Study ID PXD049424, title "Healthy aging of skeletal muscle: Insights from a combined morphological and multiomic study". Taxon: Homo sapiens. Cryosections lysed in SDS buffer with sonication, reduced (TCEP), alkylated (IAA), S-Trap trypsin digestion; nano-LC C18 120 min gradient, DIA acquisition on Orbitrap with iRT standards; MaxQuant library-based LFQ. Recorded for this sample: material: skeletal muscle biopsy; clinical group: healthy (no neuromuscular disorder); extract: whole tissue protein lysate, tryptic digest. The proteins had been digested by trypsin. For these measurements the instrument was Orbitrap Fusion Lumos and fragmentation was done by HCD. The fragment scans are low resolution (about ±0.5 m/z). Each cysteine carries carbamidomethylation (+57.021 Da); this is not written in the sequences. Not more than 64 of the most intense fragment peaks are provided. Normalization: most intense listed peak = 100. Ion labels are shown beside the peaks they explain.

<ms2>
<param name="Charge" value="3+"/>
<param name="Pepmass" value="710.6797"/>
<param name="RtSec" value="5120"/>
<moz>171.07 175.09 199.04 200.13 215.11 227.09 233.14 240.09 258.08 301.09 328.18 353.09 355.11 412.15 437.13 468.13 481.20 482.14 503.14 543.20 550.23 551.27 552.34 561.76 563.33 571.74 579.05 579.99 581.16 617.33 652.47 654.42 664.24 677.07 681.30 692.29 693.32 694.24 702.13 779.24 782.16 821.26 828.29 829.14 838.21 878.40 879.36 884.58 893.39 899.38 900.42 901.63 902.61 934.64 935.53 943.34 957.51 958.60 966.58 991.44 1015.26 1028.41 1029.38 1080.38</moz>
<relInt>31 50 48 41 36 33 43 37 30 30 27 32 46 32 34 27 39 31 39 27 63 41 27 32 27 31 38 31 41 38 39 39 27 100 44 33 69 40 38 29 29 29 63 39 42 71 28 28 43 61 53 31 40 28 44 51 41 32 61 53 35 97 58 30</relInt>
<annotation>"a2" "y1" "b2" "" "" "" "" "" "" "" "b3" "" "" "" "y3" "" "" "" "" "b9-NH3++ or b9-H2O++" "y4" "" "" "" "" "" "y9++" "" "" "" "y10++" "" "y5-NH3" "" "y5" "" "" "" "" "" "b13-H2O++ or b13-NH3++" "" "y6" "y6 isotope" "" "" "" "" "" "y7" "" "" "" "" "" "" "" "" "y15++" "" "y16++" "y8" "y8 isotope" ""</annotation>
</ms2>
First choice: TPEQIEEFKEAFMLFDR (confident, 99%)
Elemental formula: C97H144N22O30S
Matched intensity: 33%
Bond coverage: 12 of 16
Source protein: Myosin light chain 3 (MYL3, P08590)
Species: Homo sapiens
Termini: one end was not made by the enzyme
Order not shown by the fragments: Q4-E7, F15-D16